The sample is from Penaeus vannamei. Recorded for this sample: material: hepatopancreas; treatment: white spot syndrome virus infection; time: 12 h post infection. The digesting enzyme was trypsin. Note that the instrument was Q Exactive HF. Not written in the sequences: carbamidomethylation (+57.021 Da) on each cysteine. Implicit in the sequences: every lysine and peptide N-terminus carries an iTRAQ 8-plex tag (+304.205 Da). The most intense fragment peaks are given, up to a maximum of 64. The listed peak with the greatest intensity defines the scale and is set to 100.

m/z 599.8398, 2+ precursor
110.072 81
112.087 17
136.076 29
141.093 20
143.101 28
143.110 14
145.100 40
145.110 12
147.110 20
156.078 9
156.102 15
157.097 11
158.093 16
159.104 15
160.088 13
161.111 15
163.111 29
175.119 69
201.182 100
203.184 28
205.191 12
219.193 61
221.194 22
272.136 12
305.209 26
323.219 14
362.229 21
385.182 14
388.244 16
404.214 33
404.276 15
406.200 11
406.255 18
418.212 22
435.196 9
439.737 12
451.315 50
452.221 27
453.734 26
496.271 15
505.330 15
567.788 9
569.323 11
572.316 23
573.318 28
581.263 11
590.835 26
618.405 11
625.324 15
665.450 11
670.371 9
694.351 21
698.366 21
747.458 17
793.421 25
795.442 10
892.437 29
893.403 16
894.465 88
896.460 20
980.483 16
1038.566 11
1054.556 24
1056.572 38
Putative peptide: TVLEYNR
Certainty: very strong
Next best: none
PTMs: only the fixed ones | Elemental formula: C46[13C]7H87N14[15N]O16 | Monoisotopic mass: 1197.6660 Da | Precursor mass error: -0.8 ppm | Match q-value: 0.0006 | Source protein: Arginase (C7M84_009428, A0A423T6Y9) | Organism: Penaeus vannamei | Order not shown by the fragments: Y5-N6
Annotation:
  112.087 immonium R-NH3
  136.076 immonium Y
  158.093 y(1)-NH3
  175.119 y(1)
  272.136 y(2)-NH3
  406.200 int(LEY)
  406.255 b(1)
  435.196 y(3)-NH3
  452.221 y(3)
  505.330 b(2)
  581.263 y(4)
  590.835 precursor-H2O(2+)
  618.405 b(3)
  694.351 y(5)
  747.458 b(4)
  793.421 y(6)